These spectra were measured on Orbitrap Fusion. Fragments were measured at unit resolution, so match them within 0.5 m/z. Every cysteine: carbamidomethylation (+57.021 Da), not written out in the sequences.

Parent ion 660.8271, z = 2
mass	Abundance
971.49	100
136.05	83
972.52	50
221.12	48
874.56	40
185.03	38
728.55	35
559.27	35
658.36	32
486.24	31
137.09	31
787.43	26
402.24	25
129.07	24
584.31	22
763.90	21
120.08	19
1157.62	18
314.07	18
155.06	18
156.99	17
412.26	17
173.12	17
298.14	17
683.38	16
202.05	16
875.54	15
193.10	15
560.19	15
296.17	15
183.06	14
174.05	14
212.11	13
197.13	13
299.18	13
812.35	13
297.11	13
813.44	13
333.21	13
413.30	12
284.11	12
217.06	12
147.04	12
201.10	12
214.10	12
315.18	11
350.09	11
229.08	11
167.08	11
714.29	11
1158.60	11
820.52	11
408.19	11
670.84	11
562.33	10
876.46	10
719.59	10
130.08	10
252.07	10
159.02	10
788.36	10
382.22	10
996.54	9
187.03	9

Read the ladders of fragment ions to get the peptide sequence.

The uncharged mass of the precursor at m/z 660.8271 (2+) is 1319.640 Da.

Series: y; read from: C-terminus; start: water plus a proton (19.018):
y 185.03: +166.01 = unidentified residues
y 299.18: +114.15 = N
y 412.26: +113.08 = L/I
y 559.27: +147.01 = F
y 658.36: +99.09 = V
y 787.43: +129.07 = E
y 874.56: +87.13 = S
y 971.49: +96.93 = P
y 1157.62: +186.13 = maybe W, or A + D, or E + G, or S + V; order not shown
From the last y ion up to MH+: 163.03 = Y

b ladder, read from the N-terminal end, beginning with a proton (1.007):
b2 221.12: +220.11 = maybe G + Y; order not shown
b3 350.09: +128.97 = E

b 221.12 plus y 1157.62 differs from the neutral mass plus two protons by 57.09 = G

These singly charged ions give only part of the sequence: YGEPSEVFLN[gap 166.01]. Any L could be I.

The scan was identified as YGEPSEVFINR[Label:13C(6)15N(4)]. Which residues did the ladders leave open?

- R[Label:13C(6)15N(4)]: calculated 166.109, observed 166.01
Whole peptide: calculated 1319.639 Da, measured 1319.640.

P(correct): 99%
Explained peaks:
y1 185.03
y2 299.18
y3 412.26
y4 559.27
y5 658.36
y6 787.43
y7 874.56
y8 971.49
y8++ 486.24
y10 1157.62
b2 221.12
b3 350.09
y1-H2O 167.08
a2 193.10
imm(F) 120.08
y4 13C 560.19
y6 13C 788.36
y7 13C 875.54
y8 13C 972.52
y10 13C 1158.60